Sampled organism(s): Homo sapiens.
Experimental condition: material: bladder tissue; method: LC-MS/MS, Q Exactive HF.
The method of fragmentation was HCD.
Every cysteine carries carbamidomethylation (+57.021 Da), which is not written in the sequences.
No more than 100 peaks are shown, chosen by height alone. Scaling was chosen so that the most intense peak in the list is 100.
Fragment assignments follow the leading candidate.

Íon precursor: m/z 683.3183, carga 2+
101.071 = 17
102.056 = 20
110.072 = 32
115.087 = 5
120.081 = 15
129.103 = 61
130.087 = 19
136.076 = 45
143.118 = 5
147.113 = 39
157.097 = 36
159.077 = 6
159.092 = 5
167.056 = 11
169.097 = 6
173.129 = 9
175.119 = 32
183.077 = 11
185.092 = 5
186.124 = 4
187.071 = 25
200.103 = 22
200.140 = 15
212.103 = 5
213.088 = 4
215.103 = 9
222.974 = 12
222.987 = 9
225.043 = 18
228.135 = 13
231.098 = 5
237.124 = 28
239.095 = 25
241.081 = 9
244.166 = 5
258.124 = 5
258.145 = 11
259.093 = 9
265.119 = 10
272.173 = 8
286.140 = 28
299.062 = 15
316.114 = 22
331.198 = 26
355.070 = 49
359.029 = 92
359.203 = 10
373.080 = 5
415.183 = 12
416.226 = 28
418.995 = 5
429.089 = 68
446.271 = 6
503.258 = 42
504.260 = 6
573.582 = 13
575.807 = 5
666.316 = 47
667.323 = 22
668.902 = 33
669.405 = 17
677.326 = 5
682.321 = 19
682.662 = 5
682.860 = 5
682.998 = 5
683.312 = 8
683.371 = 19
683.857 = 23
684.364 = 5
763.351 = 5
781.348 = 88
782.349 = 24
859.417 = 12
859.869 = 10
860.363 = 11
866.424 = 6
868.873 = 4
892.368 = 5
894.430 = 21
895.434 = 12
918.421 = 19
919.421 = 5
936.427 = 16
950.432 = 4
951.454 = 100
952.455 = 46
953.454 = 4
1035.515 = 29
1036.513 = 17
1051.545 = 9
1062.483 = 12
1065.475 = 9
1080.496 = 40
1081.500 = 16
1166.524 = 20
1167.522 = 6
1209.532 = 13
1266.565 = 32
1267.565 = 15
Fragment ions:
y1 +R	175.119
y3 +PS	359.203
y4 +G	416.226
y5 +S	503.258
y6 +Y	666.316
y7 +D	781.348
y8 +L	894.430
y9 +G	951.454
y10 +E	1080.496
y11 +E	1209.532
y12 +G	1266.565
b2 +VG	157.097
b3 +E	286.140
b4 +E	415.183
y10-H2O	1062.483
a2	129.103
a3	258.145
internal-GEE	316.114
immonium E	102.056
immonium Y	136.076
y5 iso1	504.260
y6 iso1	667.323
y7 iso1	782.349
y8 iso1	895.434
y9 iso1	952.455
y9 iso2	953.454
y10 iso1	1081.500
y12 iso1	1267.565
Rank 1: VGEEGLDYSGPSR
Probability: 0.99
Modified residues: none
Elemental formula: C57H88N16O23
Calculated monoisotopic mass: 1364.6208 Da
Precursor error: +0.9 ppm
Share of listed intensity explained: 45%
Bond coverage: 11 of 12
Neutral mass: 1364.622 Da
Order not fixed by the main ion series: P11-S12